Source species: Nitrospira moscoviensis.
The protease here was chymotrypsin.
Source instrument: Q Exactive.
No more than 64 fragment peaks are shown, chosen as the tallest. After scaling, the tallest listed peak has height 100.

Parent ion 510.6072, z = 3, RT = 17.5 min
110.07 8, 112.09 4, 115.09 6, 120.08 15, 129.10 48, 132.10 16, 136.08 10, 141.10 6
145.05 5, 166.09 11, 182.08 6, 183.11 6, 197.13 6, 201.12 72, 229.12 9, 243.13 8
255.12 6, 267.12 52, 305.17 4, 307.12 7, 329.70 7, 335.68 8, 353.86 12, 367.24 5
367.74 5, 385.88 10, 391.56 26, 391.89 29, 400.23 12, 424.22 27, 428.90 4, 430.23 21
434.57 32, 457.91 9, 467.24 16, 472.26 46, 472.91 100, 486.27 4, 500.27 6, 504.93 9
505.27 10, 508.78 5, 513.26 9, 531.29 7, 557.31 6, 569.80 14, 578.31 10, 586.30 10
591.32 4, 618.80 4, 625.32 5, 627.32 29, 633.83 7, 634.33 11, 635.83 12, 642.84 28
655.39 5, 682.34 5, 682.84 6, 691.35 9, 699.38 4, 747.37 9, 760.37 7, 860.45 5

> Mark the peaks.
201.12 -> a2, 472.26 -> y11+++, 434.57 -> y10+++, 627.32 -> b10-NH3++, 391.89 -> y9+++ iso1, 642.84 -> y10-NH3++, 391.56 -> y9+++, 132.10 -> y1, 569.80 -> b9-NH3++, 635.83 -> b10++, 578.31 -> b9++, 505.27 -> p-NH3+++ iso1, 747.37 -> y6, 504.93 -> p-NH3+++, 691.35 -> b11-NH3++, 229.12 -> b2, 335.68 -> b5++, 243.13 -> y2-NH3, 531.29 -> y4, 500.27 -> b8++, 860.45 -> y7, 508.78 -> y8++, 699.38 -> y11-NH3++, 486.27 -> RLSE internal, 112.09 -> imm. R-NH3

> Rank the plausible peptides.
DLERRLSERDQL, secure